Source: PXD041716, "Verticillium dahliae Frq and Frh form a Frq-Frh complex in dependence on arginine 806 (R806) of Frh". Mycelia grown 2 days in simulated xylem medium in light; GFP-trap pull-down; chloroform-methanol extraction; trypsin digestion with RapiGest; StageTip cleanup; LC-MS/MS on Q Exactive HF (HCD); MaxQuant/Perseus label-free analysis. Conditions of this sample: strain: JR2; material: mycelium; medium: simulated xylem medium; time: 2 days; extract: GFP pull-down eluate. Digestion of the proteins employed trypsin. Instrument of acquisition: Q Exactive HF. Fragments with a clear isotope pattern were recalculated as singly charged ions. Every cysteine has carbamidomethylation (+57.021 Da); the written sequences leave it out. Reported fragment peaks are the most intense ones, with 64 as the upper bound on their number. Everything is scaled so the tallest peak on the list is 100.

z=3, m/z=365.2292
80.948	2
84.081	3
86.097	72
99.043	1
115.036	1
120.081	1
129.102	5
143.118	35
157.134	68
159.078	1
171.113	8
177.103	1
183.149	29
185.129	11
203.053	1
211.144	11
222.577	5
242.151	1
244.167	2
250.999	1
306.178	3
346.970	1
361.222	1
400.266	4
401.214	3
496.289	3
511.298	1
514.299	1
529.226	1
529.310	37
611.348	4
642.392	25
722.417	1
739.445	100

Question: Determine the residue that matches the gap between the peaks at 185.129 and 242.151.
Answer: The observed gap, 57.022, agrees with the residue mass of glycine (G), 57.021.

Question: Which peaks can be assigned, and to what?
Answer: 244.17 y2 +PK; 400.27 y3 +R; 529.31 y4 +E; 642.39 y5 +I; 739.45 y6 +P; 185.13 b2 +AL; 242.15 b3 +G; 129.10 y1-H2O; 511.30 y4-H2O; 722.42 y6-NH3; 361.22 y6-H2O++; 157.13 a2; 143.12 internal LG-CO; 171.11 internal LG; 183.15 internal LP-CO; 211.14 internal LP; 496.29 internal PIER; 84.08 immonium K-NH3; 86.10 immonium L/I

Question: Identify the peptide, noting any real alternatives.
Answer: ALGLPIERPK
Probability: 0.99
Also possible: none found